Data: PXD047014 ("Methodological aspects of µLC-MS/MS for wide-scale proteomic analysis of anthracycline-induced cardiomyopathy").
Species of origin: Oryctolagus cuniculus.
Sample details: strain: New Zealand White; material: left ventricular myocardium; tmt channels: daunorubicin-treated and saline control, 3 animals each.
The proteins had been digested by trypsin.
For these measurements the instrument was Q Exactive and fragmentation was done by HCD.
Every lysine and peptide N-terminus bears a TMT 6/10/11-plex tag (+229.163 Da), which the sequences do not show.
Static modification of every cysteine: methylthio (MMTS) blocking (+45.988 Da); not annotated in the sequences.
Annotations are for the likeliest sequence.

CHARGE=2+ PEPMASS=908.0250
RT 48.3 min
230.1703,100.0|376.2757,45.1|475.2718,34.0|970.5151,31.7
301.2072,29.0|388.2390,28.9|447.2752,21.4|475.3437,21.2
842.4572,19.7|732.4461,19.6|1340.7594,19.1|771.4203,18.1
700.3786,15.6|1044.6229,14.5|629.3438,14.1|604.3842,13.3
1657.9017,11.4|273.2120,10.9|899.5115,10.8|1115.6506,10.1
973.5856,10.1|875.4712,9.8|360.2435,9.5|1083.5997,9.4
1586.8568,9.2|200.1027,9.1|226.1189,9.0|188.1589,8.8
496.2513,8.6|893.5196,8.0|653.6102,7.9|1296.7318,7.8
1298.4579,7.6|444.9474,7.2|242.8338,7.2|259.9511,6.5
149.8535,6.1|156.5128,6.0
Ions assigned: 200.1027 = int. AQ; 226.1189 = int. PGA; 230.1703 = intact tag; 273.2120 = a1; 301.2072 = b1; 360.2435 = a2; 376.2757 = y1; 388.2390 = b2; 447.2752 = a3; 475.2718 = b3; 475.3437 = y2; 496.2513 = int. PGAAAQ; 604.3842 = y3; 629.3438 = b5; 700.3786 = b6; 732.4461 = y4; 771.4203 = b7; 842.4572 = b8; 899.5115 = p-NH3++; 970.5151 = b9; 973.5856 = y6; 1044.6229 = y7; 1083.5997 = b10; 1115.6506 = y8
Ranked matches:
1. ASSPGAAAQIQEVK - 99%
Molecular formula: C73[13C]8H137N19[15N]2O25 | Calculated monoisotopic mass: 1814.0304 Da | Cleavages seen: 12 of 13 | Source protein: Anion exchange protein (SLC4A1, A0A5F9CLR7) | Taxon: Oryctolagus cuniculus